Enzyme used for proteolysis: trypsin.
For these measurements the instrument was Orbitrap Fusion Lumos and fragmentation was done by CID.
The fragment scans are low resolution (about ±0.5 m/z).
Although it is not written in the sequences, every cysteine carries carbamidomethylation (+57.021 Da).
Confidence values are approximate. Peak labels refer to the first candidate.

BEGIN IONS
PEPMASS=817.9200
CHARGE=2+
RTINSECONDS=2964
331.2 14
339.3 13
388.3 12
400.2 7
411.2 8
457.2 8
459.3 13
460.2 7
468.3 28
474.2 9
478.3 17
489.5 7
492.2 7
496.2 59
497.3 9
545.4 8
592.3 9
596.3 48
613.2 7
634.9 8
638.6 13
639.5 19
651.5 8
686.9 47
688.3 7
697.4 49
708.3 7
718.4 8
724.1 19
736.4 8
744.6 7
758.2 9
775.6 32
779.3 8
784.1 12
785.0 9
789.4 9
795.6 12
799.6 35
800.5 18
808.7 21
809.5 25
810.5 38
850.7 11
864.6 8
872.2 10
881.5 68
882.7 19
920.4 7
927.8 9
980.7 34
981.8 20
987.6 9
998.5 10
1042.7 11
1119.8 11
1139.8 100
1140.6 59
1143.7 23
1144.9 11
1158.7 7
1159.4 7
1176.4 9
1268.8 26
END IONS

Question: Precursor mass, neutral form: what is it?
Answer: (m/z − 1.00728) × 2 = 1633.825 Da.

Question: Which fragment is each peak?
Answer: {"388.3": "y3 +VNR", "459.3": "y4 +A", "596.3": "y5 +H", "697.4": "y6 +T", "810.5": "y7 +L", "881.5": "y8 +A", "980.7": "y9 +V", "1143.7": "y10 +Y", "651.5": "y12++ +GT", "686.9": "y13++ +A", "744.6": "y14++ +D", "492.2": "b5", "864.6": "y8-NH3", "474.2": "b5-H2O", "736.4": "b7-H2O", "920.4": "b9-H2O", "1158.7": "b11-H2O", "882.7": "y8 13C", "981.8": "y9 13C"}

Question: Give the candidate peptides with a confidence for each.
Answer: FDAGTYVALTHAVNR
Assignment confidence: 0.99
Runners-up: none close

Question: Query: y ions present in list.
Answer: y3, y4, y5, y6, y7, y8, y9, y10, y12, y13 and y14.